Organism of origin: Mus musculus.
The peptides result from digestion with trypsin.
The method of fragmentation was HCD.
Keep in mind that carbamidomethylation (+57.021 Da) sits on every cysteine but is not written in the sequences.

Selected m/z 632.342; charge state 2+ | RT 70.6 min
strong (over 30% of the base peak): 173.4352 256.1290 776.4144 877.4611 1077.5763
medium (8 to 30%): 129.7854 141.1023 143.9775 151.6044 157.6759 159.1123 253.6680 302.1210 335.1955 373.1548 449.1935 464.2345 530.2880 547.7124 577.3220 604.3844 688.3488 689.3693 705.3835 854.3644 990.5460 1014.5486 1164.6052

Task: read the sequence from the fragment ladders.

The precursor is at m/z 632.342, its charge is 2+, and its neutral mass is 1262.669 Da.

y series | from C-terminus | start H2O + H+ (19.018):
y? 335.1955: +316.1777 = a gap, left open
y? 464.2345: +129.0390 = E
y? 577.3220: +113.0875 = L/I
y? 705.3835: +128.0615 = Q
y? 776.4144: +71.0309 = A
y? 877.4611: +101.0467 = T
y? 990.5460: +113.0849 = L/I
y? 1077.5763: +87.0303 = S
y? 1164.6052: +87.0289 = S
Last y ion to MH+: 99.07 = V

The steps fix VSSLTAQLE[gap 316.1777], where a mass stands for residues that they leave open. L stands for leucine or isoleucine, which have the same mass.

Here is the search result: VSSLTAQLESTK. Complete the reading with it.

STK accounts for the 316.1777 gap (calc. 316.175).
Calculated mass 1262.672 Da; observed 1262.669 Da.

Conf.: 0.99
Peak assignments: 159.1123 a2 | 256.1290 b3-H2O | 335.1955 y3 | 464.2345 y4 | 530.2880 y10-H2O(2+) | 577.3220 y5 | 688.3488 y6-NH3 | 705.3835 y6 | 776.4144 y7 | 877.4611 y8 | 990.5460 y9 | 1077.5763 y10 | 1164.6052 y11